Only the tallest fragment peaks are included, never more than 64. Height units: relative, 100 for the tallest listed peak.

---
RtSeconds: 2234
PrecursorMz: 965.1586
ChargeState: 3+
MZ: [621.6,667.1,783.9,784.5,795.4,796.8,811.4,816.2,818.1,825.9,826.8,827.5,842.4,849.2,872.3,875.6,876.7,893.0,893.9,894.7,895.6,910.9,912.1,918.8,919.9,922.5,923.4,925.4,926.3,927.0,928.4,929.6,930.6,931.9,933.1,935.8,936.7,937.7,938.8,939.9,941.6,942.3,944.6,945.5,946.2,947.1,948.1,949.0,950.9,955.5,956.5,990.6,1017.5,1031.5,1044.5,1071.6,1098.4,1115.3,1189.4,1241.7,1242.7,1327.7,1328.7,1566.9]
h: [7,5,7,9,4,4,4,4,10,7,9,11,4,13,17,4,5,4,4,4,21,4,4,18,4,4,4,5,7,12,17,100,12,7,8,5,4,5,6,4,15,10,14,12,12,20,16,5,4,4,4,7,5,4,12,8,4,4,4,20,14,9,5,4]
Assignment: KSEATPSPGAC[Carbamidomethyl]LQPEVPLSPAEQATTVK (probable)
Modified residues: carbamidomethylation on C11
Theoretical neutral mass: 2892.4539 Da
Mass error: +0.0 ppm
Share of listed intensity explained: 21%
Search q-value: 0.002
Source protein: Proline and serine-rich protein 3 (PROSER3, Q2NL68)
Peak identities: y15++ 783.9, b16-H2O++ 818.1, b16++ 826.8, b17++ 875.6, y17-H2O++ 895.6, y9 944.6, y10 1031.5, y23++ 1189.4, y12 1241.7, y12 isotope 1242.7, b13 1327.7, b13 isotope 1328.7, y15 1566.9

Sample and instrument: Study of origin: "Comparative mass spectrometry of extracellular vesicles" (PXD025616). Species listed for the study: Homo sapiens and Mus musculus. Digestion protease: trypsin. Tandem mass spectra were obtained on Orbitrap Fusion Lumos by means of CID fragmentation. Fragment m/z values are accurate only to about 0.5.